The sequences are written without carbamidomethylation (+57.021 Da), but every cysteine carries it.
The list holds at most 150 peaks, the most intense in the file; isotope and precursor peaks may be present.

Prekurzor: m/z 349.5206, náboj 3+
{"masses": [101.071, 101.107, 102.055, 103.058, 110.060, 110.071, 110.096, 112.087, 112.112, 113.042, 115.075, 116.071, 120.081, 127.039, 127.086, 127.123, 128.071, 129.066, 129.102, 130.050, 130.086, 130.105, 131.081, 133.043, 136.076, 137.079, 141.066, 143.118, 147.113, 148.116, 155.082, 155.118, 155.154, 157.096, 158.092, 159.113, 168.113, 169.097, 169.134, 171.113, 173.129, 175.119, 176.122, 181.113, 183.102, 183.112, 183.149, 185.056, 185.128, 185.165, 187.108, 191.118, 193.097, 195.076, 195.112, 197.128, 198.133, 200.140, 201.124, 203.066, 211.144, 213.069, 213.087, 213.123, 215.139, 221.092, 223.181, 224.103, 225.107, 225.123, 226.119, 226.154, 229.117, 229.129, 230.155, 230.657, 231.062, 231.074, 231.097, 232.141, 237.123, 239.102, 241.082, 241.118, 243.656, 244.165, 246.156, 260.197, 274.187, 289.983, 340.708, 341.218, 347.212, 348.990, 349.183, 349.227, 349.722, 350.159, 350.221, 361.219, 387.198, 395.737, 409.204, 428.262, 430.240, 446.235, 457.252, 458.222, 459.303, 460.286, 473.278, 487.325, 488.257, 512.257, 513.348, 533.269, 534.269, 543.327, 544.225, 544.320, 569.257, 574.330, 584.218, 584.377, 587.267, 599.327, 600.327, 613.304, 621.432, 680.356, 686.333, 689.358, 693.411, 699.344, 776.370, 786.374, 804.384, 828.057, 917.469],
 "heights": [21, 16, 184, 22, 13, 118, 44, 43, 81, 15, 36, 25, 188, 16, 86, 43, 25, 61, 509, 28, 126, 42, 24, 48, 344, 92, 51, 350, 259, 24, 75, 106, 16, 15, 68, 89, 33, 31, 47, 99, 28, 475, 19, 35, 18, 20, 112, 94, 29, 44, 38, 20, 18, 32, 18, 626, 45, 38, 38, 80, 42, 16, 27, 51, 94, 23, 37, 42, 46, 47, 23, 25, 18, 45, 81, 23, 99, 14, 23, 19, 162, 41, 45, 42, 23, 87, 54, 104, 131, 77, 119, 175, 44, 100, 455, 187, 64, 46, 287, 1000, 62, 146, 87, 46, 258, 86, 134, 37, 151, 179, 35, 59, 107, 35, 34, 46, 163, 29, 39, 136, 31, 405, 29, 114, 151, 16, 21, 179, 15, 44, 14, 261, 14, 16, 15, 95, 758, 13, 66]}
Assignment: AKEEEVSVR (confidence 99%)
Molecular formula: C43H75N13O17
Calculated mass: 1045.5404 Da
Precursor mass error: -0.4 ppm
Intensity explained: 19%
Backbone bonds with an ion: 7 of 8
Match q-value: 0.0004
Neutral mass: 1045.540 Da
Fragment assignments: Imm-K at 101.107; Imm-E at 102.055; Imm-E+i at 103.058; Imm-R-17 at 112.087; y1-17 at 158.092; y1 at 175.119; y1+i at 176.122; y3^2 at 181.113; b2-17 at 183.112; b2 at 200.140; y2 at 274.187; y3 at 361.219; b4 at 458.222; y4 at 460.286; y8^2 at 488.257; b5-18 at 569.257; b5 at 587.267; b6 at 686.333

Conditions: The biological material was derived from Nicotiana benthamiana. Sample details: material: leaf nuclear fractions and isolated Cajal bodies; extract: fluorescence-activated sorted nuclei and particles, crosslink reversed; method: label-free, Orbitrap Exploris 480, top20 HCD; pooled peak list. Proteolytic enzyme: trypsin. The software merged each recognised isotope cluster into one peak at charge 1.